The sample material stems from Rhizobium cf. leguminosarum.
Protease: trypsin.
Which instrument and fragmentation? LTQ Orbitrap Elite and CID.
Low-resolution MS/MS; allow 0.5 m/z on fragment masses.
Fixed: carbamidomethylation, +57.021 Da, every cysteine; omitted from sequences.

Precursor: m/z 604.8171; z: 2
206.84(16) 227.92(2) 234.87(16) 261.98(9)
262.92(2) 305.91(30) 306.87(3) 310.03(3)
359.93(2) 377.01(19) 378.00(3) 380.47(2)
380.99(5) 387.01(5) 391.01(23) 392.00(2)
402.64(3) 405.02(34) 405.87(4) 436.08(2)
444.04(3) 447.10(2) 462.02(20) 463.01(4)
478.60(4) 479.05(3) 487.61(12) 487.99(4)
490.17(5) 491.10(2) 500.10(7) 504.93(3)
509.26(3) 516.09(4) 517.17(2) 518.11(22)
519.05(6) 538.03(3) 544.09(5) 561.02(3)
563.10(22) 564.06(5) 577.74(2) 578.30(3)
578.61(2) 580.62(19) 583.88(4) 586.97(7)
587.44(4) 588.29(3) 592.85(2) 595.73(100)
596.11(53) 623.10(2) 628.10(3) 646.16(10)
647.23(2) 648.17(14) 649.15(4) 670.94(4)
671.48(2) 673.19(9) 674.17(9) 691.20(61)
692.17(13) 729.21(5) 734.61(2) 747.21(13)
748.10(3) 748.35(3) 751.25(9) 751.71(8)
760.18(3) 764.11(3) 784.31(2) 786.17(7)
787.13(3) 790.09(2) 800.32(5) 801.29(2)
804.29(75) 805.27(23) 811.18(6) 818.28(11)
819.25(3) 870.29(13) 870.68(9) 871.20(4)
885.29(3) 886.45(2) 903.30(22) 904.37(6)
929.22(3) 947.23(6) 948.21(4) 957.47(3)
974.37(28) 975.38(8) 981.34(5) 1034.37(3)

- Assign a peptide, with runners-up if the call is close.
  SFAVIQTAESR
ID confidence: secure
Close rivals: n/a

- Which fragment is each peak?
  595.73 [parent-H2O++], 804.29 [y7+], 691.20 [y6+], 405.02 [b4+], 305.91 [b3+], 974.37 [y9+], 805.27 [y7+ 13C], 391.01 [y3+], 563.10 [y5+], 518.11 [b5+], 903.30 [y8+], 462.02 [y4+], 377.01 [a4+], 234.87 [b2+], 206.84 [a2+], 692.17 [y6+ 13C], 747.21 [b7+], 487.61 [y9++], 818.28 [b8+], 646.16 [b6+], 673.19 [y6-H2O+], 261.98 [y2+], 975.38 [y9+ 13C], 500.10 [b5-H2O+], 947.23 [b9+], 519.05 [b5+ 13C], 904.37 [y8+ 13C], 800.32 [b8-H2O+], 387.01 [b4-H2O+], 729.21 [b7-H2O+], 564.06 [y5+ 13C], 490.17 [a5+], 405.87 [b4+ 13C], 948.21 [b9+ 13C], 463.01 [y4+ 13C], 628.10 [b6-H2O+], 748.10 [b7+ 13C], 929.22 [b9-H2O+], 1034.37 [b10+], 444.04 [y4-H2O+], 885.29 [y8-H2O+], 819.25 [b8+ 13C], 647.23 [b6+ 13C], 886.45 [y8-H2O+ 13C], 392.00 [y3+ 13C]